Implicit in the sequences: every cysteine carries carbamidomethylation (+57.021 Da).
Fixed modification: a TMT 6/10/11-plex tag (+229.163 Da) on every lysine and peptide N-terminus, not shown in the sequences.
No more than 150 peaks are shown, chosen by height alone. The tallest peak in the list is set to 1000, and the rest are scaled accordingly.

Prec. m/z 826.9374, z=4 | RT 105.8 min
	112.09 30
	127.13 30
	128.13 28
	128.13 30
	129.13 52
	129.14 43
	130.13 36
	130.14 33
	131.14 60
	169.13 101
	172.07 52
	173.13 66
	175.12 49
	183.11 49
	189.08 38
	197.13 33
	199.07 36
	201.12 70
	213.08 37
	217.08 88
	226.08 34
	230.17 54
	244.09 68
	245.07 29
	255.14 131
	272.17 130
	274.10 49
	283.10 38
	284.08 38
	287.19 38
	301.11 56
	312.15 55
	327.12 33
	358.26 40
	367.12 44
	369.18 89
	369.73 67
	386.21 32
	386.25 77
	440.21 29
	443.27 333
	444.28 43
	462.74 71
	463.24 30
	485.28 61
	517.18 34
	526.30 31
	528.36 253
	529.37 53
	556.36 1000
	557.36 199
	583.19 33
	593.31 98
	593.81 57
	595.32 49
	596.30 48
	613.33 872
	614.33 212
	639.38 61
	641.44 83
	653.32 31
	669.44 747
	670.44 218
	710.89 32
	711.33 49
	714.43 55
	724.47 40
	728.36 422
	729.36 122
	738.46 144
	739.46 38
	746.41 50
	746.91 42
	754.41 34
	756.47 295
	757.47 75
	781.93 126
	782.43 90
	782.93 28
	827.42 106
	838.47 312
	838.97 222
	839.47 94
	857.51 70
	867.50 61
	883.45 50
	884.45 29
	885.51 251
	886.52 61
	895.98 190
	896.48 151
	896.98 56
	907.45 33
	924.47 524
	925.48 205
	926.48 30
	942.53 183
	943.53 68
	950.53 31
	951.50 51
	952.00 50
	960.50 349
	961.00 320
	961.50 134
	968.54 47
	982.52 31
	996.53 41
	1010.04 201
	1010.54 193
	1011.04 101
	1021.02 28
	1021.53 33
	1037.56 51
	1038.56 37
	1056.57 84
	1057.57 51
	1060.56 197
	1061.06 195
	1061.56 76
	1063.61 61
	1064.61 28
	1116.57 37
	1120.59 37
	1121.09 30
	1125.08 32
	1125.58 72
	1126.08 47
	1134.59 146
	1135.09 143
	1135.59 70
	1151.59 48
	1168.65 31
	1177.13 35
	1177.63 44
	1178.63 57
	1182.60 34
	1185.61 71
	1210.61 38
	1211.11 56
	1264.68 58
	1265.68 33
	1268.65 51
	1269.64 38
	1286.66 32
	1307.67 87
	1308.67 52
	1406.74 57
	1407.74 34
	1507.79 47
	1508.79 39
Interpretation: GVGIISEGNETVEDIAARLNIPVN[+0.9840]QVNPR (confidence 99%)
Modified residues: deamidation on N24; Theoretical neutral mass: 3303.7626 Da; Intensity explained: 89%; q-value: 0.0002; Observed mass: 3303.720 Da
Fragment assignments:
ion	m/z
imm(R-NH3)	112.09
reporter	127.13
reporter	128.13
reporter	128.13
reporter	129.13
reporter	129.14
reporter	130.13
reporter	130.14
reporter	131.14
int. PV-CO	169.13
int. GN	172.07
int. IS-CO	173.13
y1	175.12
int. IS-H2O	183.11
int. SE-CO	189.08
int. PV	197.13
int. SE-H2O	199.07
int. IS	201.12
int. SE	217.08
int. NE-H2O	226.08
tag ion	230.17
int. NE	244.09
int. ED	245.07
y2-NH3	255.14
y2	272.17
int. SEG	274.10
int. EGN-H2O	283.10
b1	287.19
int. EGN	301.11
int. PVN[+0.9840]	312.15
a2	358.26
y3-NH3	369.18
y3	386.21
b2	386.25
int. PVN[+0.9840]Q	440.21
b3	443.27
b3 isotope	444.28
y8++	462.74
y8++ isotope	463.24
y4	485.28
a4	528.36
a4 isotope	529.37
b4	556.36
b4 isotope	557.36
y5-NH3	596.30
y5	613.33
y5 isotope	614.33
a5	641.44
int. PVN[+0.9840]QVN	653.32
b5	669.44
b5 isotope	670.44
y12++	710.89
y6-NH3	711.33
y6	728.36
y6 isotope	729.36
b6-H2O	738.46
b6-H2O isotope	739.46
y13++	746.41
y13++ isotope	746.91
b6	756.47
b6 isotope	757.47
y14++	781.93
y14++ isotope	782.43
y14++ 2nd isotope	782.93
y15++	838.47
y15++ isotope	838.97
y15++ 2nd isotope	839.47
a7	857.51
b7-H2O	867.50
b7	885.51
b7 isotope	886.52
y16++	895.98
y16++ isotope	896.48
y16++ 2nd isotope	896.98
y8-NH3	907.45
y8	924.47
y8 isotope	925.48
y8 2nd isotope	926.48
b8	942.53
b8 isotope	943.53
y17-H2O++	951.50
y17-H2O++ isotope	952.00
y17++	960.50
y17++ isotope	961.00
y17++ 2nd isotope	961.50
y18++	1010.04
y18++ isotope	1010.54
y18++ 2nd isotope	1011.04
b18++	1021.02
b18++ isotope	1021.53
y9	1037.56
y9 isotope	1038.56
b9	1056.57
b9 isotope	1057.57
y19++	1060.56
y19++ isotope	1061.06
y19++ 2nd isotope	1061.56
y20-NH3++	1116.57
y20++	1125.08
b20-H2O++	1125.58
b20-H2O++ isotope	1126.08
b20++	1134.59
b20++ isotope	1135.09
b20++ 2nd isotope	1135.59
y10	1151.59
b10	1185.61
y22++	1210.61
y22++ isotope	1211.11
y11	1264.68
y11 isotope	1265.68
b11-H2O	1268.65
b11-H2O isotope	1269.64
b11	1286.66

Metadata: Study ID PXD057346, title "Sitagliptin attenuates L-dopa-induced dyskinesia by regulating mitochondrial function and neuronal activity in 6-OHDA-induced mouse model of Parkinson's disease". This one is from Mus musculus. Sample details: run type: fraction series; material: striatum; mixed conditions: vehicle + L-dopa and sitagliptin + L-dopa; fraction: fraction 01. The proteins underwent trypsin digestion. Acquisition details: instrument Orbitrap Exploris 240, fragmentation HCD.